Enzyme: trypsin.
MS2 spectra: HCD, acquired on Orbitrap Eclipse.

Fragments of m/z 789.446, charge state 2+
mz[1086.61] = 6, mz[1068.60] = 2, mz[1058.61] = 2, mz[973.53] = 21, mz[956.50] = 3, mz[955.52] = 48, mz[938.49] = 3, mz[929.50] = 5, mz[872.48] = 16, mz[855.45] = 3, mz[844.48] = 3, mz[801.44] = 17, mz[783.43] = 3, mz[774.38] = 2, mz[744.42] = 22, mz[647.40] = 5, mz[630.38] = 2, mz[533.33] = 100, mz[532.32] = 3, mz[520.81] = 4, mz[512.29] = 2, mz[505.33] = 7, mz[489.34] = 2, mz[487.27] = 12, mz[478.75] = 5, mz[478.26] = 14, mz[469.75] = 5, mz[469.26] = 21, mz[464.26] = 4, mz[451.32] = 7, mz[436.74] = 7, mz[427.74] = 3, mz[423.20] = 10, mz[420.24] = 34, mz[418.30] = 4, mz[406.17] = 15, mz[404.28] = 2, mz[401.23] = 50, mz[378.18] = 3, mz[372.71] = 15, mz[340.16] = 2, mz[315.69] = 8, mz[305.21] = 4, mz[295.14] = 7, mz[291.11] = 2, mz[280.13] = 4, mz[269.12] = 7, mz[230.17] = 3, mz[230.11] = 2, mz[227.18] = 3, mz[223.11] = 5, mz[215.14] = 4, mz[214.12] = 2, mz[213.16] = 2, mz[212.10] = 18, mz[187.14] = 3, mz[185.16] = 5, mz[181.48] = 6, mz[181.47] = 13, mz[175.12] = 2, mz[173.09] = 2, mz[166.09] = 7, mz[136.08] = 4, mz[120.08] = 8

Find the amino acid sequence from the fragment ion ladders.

Precursor record: m/z 789.446 | charge 2+ | neutral mass 1576.877 Da.

Reading from the C-terminal end, the y series starts at water plus a proton (19.018):
y1 166.09: +147.07 = F
y2 223.11: +57.02 = G
y3 280.13: +57.02 = G
Subtract the last y ion from the whole peptide (MH+): 1297.75 = a stretch that the mass alone does not identify

Reading from the N-terminal end, the b series starts at a proton (1.007):
b1 420.24: +419.23 = D with the terminal +304.21
b2 533.33: +113.09 = L/I
b3 630.38: +97.05 = P
b4 744.42: +114.04 = N
b5 801.44: +57.02 = G
b6 872.48: +71.04 = A
b7 973.53: +101.05 = T
b8 1086.61: +113.08 = L/I

The complement of y 280.13 lies 212.15 from b 1086.61: a gap that fits L/I + V (order open)

What the steps support is [+304.2071]-DLPNGATL{212.15}GGF; they leave the rest open. I and L are not distinguished.

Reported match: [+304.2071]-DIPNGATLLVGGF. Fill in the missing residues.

212.15: LV, 212.152 by calculation
Peptide mass: 1576.879 Da (calculated).

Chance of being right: 0.99
Matched peaks: imm(F) at 120.08, y1 at 166.09, int. AT at 173.09, int. LV-28 at 185.16, int. TL-28 at 187.14, int. PN at 212.10, int. LV at 213.16, int. VGG at 214.12, int. TL at 215.14, y2 at 223.11, int. LL at 227.18, int. GAT at 230.11, int. PNG at 269.12, y3 at 280.13, intact tag at 305.21, int. PNGA at 340.16, b1 at 420.24, a2 at 505.33, b2 at 533.33, b3 at 630.38, b4 at 744.42, b5-18 at 783.43, b5 at 801.44, a6 at 844.48, b6-17 at 855.45, b6 at 872.48, b7-18 at 955.52, b7-17 at 956.50, b7 at 973.53, a8 at 1058.61, b8-18 at 1068.60, b8 at 1086.61